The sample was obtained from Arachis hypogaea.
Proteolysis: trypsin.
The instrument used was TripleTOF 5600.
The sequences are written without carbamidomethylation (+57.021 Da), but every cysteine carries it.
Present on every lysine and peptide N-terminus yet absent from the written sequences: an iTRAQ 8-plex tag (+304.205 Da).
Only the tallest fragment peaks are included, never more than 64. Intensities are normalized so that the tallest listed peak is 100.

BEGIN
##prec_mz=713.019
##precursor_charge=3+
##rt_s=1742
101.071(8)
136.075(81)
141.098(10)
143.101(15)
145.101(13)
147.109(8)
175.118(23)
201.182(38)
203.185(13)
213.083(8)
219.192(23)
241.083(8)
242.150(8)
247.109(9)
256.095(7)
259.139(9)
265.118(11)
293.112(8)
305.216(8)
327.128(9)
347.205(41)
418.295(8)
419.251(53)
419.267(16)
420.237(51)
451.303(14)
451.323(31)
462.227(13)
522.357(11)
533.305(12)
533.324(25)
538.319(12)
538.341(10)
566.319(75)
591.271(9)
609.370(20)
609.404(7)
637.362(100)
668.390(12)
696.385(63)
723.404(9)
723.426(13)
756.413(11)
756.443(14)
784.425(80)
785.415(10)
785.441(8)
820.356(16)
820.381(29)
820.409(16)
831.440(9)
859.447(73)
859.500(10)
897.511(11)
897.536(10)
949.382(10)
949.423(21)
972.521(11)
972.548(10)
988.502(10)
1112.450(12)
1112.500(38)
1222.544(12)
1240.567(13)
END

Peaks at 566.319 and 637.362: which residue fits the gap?
The interval measures 71.043 and matches alanine (A), residue mass 71.037.

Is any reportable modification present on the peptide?
None to report.

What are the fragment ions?
y1 175.118; y3 347.205; y4 462.227; y5 591.271; y7 820.381; y8 949.423; y9 1112.500; y10 1240.567; b1 419.251; b2 566.319; b3 637.362; b4 784.425; b5 897.511; y2-17 259.139; y10-18 1222.544; a2 538.319; a3 609.370; int(IQ) 242.150; int(YE-28) 265.118; int(YE) 293.112; imm Q 101.071; imm Y 136.075

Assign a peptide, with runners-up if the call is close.
NFAFIQYETQEDATR 99%

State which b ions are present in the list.
b1, b2, b3, b4 and b5.

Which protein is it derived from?
RRM domain-containing protein (Ahy_A02g005185, A0A445E5Y0), residues 119 to 133; it is shared, with other genes numbering 1.

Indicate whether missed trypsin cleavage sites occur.
None.